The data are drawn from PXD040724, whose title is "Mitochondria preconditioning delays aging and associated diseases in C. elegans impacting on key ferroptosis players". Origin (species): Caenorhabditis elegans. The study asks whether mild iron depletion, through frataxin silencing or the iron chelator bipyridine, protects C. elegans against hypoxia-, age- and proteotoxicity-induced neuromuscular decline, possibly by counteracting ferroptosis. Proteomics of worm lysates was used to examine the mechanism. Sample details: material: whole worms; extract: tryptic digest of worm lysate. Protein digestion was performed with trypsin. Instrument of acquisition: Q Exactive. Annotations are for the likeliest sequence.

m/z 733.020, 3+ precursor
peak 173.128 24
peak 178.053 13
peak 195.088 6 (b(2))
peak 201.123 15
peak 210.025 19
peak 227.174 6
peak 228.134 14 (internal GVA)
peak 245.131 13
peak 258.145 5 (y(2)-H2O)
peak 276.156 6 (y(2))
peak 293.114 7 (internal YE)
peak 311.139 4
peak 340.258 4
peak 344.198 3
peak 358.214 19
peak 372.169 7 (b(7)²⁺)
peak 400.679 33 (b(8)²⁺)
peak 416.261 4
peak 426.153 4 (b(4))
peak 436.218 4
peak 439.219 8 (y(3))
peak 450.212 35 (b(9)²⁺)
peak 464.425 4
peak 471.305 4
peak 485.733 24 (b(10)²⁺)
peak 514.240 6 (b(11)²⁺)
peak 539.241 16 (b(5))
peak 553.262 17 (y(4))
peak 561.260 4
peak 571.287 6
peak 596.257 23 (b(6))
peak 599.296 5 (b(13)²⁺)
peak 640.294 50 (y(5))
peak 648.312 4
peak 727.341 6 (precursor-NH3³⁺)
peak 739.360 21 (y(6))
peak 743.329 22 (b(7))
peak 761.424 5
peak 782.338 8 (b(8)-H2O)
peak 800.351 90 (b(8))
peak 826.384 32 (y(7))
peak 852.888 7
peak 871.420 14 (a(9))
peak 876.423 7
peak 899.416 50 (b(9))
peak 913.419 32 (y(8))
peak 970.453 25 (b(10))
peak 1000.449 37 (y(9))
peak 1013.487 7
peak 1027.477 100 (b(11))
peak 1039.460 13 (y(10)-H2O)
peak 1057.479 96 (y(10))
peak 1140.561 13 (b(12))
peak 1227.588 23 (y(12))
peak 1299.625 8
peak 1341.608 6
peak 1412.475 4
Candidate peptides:
1. HGAC[Carbamidomethyl]LGFGVAGLGSSSVSNYEK (very high)
Elemental formula: C94H145N27O32S
Cleavages seen: 18 of 21
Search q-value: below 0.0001
From protein: 26S proteasome non-ATPase regulatory subunit 1 (rpn-2, Q18115)
Protein positions: 453-474
Protein's organism: Caenorhabditis elegans
Precursor neutral mass: 2196.038 Da
Order not fixed by the main ion series: H1-G2, A3-C4, E21-K22